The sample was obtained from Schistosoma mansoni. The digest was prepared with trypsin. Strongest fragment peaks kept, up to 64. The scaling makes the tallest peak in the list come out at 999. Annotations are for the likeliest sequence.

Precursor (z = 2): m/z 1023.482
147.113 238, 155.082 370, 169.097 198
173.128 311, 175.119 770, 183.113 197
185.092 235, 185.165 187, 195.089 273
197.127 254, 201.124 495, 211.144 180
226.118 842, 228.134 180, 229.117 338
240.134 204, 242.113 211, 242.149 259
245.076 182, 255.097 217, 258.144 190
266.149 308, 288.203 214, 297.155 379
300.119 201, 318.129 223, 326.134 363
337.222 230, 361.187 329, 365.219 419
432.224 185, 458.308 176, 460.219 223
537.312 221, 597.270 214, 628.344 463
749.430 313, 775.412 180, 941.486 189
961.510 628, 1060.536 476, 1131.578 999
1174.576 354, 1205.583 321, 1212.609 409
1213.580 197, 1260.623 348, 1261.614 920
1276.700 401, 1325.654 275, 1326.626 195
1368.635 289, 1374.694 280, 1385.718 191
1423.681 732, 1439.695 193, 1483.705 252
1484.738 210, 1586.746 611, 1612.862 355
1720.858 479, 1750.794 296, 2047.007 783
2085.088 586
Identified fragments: y1+ 175.119; y2+ 288.203; y4+ 458.308; y9+ 1060.536; y10+ 1131.578; y11+ 1260.623; y12+ 1423.681; y13+ 1586.746; b2+ 169.097; b3+ 226.118; b4+ 297.155; b5+ 460.219; a5+ 432.224
Peptide call: APGAYYYEAAC[Carbamidomethyl]LEEGLIR (0.99)
Monoisotopic mass: 2044.9564 Da; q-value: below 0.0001; Organism: Schistosoma mansoni